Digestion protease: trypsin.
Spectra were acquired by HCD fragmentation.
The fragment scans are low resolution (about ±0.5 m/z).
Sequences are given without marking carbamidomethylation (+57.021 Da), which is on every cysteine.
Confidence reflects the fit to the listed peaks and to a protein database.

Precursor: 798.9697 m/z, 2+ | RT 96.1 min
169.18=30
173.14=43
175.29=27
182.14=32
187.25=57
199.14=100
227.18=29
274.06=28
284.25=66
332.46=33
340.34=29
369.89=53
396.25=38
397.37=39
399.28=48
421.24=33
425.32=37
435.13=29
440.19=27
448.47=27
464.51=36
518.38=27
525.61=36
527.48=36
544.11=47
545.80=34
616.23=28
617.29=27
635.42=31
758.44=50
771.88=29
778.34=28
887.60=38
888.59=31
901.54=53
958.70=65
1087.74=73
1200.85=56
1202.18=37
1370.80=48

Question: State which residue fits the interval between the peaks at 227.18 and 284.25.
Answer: The spacing of 57.07 matches glycine (G), whose residue mass is 57.02.

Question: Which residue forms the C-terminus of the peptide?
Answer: Arginine, symbol R.

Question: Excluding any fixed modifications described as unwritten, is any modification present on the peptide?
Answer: No reportable modification.

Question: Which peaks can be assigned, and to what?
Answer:
175.29  y1 +R
518.38  y4 +TEI
887.60  y7 +QQI
958.70  y8 +A
1087.74  y9 +E
1200.85  y10 +L
1370.80  y12 +GL
227.18  b2 +II
284.25  b3 +G
397.37  b4 +L
199.14  a2

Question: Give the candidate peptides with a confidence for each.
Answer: IIGLLEAQQITEIR (99%)

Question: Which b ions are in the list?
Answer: b2, b3 and b4.